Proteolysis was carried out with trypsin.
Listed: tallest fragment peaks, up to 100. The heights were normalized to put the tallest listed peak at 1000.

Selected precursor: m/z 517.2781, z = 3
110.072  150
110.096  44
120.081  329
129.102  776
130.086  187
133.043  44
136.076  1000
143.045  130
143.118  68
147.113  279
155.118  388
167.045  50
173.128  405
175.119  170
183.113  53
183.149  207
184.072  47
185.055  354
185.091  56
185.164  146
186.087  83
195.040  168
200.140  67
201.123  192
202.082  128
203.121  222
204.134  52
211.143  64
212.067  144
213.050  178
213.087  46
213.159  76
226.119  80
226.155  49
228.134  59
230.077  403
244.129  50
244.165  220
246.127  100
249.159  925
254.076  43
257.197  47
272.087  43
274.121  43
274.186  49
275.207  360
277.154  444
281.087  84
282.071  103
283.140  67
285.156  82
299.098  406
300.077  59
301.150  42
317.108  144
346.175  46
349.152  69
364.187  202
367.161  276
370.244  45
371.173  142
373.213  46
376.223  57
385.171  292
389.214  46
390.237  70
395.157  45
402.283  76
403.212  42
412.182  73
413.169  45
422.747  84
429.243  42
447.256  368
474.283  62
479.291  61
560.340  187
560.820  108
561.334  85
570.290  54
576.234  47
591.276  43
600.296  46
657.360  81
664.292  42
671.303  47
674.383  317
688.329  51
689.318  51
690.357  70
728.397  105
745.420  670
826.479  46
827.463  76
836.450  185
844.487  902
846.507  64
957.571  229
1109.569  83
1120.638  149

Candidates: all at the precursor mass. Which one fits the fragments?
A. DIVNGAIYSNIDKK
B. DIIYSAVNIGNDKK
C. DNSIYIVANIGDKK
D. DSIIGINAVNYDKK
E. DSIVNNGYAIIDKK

C, DNSIYIVANIGDKK. The counts of b and y ions that match are 4 for A, 4 for B, 16 for C, 5 for D and 4 for E.

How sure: 0.99
Peak assignments:
147.113  y1
275.207  y2
390.237  y3
447.256  y4
560.340  y5
674.383  y6
745.420  y7
373.213  y7(2+)
844.487  y8
422.747  y8(2+)
957.571  y9
479.291  y9(2+)
1120.638  y10
560.820  y10(2+)
230.077  b2
317.108  b3
129.102  y1-H2O
130.086  y1-NH3
257.197  y2-H2O
429.243  y4-H2O
657.360  y6-NH3
728.397  y7-NH3
826.479  y8-H2O
827.463  y8-NH3
212.067  b2-H2O
213.050  b2-NH3
299.098  b3-H2O
412.182  b4-H2O
413.169  b4-NH3
576.234  b5-NH3
688.329  b6-H2O
689.318  b6-NH3
202.082  a2
173.128  int. SI-CO
183.113  int. SI-H2O
185.164  int. IV-CO
186.087  int. AN
200.140  int. NI-CO
201.123  int. SI
213.159  int. IV
228.134  int. NI
244.129  int. DK
249.159  int. IY-CO
277.154  int. IY
285.156  int. VAN
301.150  int. GDK
346.175  int. SIY-H2O
364.187  int. SIY
376.223  int. YIV
136.076  immonium Y